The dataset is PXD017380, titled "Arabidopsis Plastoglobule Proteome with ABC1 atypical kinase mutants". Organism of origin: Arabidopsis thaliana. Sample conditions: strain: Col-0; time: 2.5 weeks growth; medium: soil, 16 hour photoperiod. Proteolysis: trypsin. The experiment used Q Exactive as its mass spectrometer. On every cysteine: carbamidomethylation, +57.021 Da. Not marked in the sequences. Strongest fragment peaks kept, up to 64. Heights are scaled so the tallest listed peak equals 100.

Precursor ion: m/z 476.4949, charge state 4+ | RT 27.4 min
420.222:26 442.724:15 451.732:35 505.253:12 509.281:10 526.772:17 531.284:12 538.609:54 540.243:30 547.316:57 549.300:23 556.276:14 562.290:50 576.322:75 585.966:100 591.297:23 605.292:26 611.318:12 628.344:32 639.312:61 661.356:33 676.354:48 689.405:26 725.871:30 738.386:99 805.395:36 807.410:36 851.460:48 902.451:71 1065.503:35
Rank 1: FAAYEKKYPEEASELK
Estimated probability: 99%
Molecular formula: C88H131N19O28
Calculated monoisotopic mass: 1901.9411 Da
Matched intensity: 55%
Backbone bonds with an ion: 10 of 15
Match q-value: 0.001
Neutral mass: 1901.950 Da
Labelled peaks:
  547.316 y5
  676.354 y6
  805.395 y7
  902.451 y8
  451.732 y8²⁺
  1065.503 y9
  661.356 y11²⁺
  725.871 y12²⁺
  807.410 y13²⁺
  538.609 y13³⁺
  562.290 y14³⁺
  585.966 y15³⁺
  442.724 y8-H2O²⁺
  605.292 b10-H2O²⁺